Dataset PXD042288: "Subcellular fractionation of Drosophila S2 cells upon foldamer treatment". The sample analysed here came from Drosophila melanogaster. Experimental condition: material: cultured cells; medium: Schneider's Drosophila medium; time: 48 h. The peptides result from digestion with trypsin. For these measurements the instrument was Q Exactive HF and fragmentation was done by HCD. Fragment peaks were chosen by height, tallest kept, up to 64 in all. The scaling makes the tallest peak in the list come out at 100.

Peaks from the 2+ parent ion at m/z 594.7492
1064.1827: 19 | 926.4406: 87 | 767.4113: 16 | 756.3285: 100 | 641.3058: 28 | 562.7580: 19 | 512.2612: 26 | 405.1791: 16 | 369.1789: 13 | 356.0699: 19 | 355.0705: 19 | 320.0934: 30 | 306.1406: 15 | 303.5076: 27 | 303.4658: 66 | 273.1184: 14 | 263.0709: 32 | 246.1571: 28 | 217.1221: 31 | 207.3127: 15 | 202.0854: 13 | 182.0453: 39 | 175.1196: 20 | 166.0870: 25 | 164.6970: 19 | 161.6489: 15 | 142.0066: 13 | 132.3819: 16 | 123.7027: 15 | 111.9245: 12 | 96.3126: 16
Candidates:
- DM[Oxidation]GIDEHEAR | very strong
Modified residues: oxidation on M2
Precursor error: -3.2 ppm
Matched intensity: 46%
Bonds covered: 7 of 9
Interpreted peaks: y6 = 756.3285, y8 = 926.4406, b2 = 263.0709, b3 = 320.0934, y2 = 246.1571, y5 = 641.3058, y4 = 512.2612, y1 = 175.1196, p-CH4SO 2+ = 562.7580, b4-CH4SO = 369.1789